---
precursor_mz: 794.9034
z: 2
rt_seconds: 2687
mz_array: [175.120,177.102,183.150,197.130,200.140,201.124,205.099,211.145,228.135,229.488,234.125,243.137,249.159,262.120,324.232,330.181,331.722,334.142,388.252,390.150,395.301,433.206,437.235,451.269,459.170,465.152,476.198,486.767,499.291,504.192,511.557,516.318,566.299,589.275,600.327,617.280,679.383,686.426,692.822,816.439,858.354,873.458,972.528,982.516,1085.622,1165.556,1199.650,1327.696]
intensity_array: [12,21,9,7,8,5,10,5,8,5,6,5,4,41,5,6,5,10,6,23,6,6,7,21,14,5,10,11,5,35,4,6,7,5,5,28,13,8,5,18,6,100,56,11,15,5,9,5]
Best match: C[Pyro-carbamidomethyl]VFNLVGHLDYIR
Estimated probability: 70%
Next best: none of these (30%)
Ion assignments:
- y7+, 873.458
- y8+, 972.528
- int FN, 262.120
- b4+, 504.192
- b5+, 617.280
- b3+, 390.150
- y3+, 451.269
- y6+, 816.439
- y9+, 1085.622
- y5+, 679.383
- y1+, 175.120
- y8++, 486.767
- a4+, 476.198
- y10+, 1199.650
- int NL, 228.135
- int NL-CO, 200.140
- y4+, 566.299
- y7++, 437.235
- int FN-CO, 234.125
- y10++, 600.327

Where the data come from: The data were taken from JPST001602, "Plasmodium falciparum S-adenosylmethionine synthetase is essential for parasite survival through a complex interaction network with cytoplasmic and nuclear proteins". The sample: organism: Plasmodium falciparum; strain: NF54; extract: streptavidin pull-down of biotinylated proteins; method: nanoLC-MS/MS Orbitrap Exploris 480 DDA positive mode. Digestion was done with trypsin. MS2 fragmentation method: HCD.